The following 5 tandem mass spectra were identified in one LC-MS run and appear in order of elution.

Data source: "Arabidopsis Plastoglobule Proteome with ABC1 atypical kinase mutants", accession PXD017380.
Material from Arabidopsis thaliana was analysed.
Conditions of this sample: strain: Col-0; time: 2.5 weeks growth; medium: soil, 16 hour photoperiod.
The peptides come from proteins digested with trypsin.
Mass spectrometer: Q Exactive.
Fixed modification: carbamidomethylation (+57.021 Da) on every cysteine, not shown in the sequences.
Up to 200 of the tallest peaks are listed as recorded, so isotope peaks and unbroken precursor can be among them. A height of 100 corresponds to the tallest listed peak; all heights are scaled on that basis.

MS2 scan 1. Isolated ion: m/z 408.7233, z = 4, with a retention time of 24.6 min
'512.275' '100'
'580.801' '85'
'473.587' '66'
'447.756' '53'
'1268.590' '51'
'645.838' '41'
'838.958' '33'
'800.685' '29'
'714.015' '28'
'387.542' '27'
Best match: TLKEHEYIGMVRR [very likely, 90%]
Modified residues: none
Backbone bonds with an ion: 3 of 12
Protein's organism: Arabidopsis thaliana
Neutral mass: 1630.864 Da
Fragment assignments: y(9)+++ (387.54); y(7)++ (447.76); y(8)++ (512.28); y(9)++ (580.80)

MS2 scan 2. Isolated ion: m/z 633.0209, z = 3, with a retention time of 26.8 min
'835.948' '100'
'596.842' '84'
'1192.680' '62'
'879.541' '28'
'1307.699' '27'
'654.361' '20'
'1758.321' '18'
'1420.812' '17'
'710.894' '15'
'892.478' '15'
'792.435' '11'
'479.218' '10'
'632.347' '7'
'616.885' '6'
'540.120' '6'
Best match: ILSYLDPSEPKHEKLK [very likely, 90%]
Modified residues: none
Backbone bonds with an ion: 7 of 15
Neutral mass: 1896.041 Da
Fragment assignments: int SYLD (479.22); y(10)++ (596.84); y(11)++ (654.36); y(12)++ (710.89); y(13)++ (792.44); y(14)++ (835.95); y(7) (879.54); y(15)++ (892.48); y(10) (1192.68); y(11) (1307.70); y(12) (1420.81)

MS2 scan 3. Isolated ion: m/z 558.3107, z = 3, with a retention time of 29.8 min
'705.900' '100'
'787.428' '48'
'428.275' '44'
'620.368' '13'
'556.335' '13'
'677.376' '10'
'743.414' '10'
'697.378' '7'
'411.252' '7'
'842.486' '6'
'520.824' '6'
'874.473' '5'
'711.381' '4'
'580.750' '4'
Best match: VYGNQAVVVSIDPRR [near certain, 99%]
Modified residues: none
Backbone bonds with an ion: 9 of 14
Neutral mass: 1671.910 Da
Fragment assignments: y(3)-NH3 (411.25); y(3) (428.28); y(9)++ (520.82); y(10)++ (556.34); y(11)++ (620.37); y(12)++ (677.38); y(13)-NH3++ (697.38); y(13)++ (705.90); y(6) (743.41); y(14)++ (787.43); y(7) (842.49)

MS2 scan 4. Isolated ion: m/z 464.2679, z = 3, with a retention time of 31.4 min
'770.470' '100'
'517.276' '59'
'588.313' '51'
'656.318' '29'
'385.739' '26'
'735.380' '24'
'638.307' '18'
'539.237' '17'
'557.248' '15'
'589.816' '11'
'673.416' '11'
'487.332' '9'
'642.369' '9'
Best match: VLGSTYPWIARK [very likely, 90%]
Modified residues: none
Backbone bonds with an ion: 4 of 11
Neutral mass: 1389.782 Da
Fragment assignments: y(6)++ (385.74); y(4) (487.33); y(10)++ (589.82); y(5) (673.42); y(6) (770.47)

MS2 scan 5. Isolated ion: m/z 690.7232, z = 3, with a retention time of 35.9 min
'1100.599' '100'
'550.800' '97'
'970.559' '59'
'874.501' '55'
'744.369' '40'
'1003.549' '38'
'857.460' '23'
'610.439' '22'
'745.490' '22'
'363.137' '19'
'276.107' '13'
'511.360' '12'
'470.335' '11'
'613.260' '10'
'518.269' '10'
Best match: LKGVLVESGSPEEFQLLPK [very likely, 90%]
Modified residues: none
Backbone bonds with an ion: 6 of 18
Neutral mass: 2069.148 Da
Fragment assignments: y(4) (470.34); b(5) (511.36); y(9)++ (550.80); b(16)++ (857.46); y(7) (874.50); b(10) (970.56); y(8) (1003.55); y(9) (1100.60)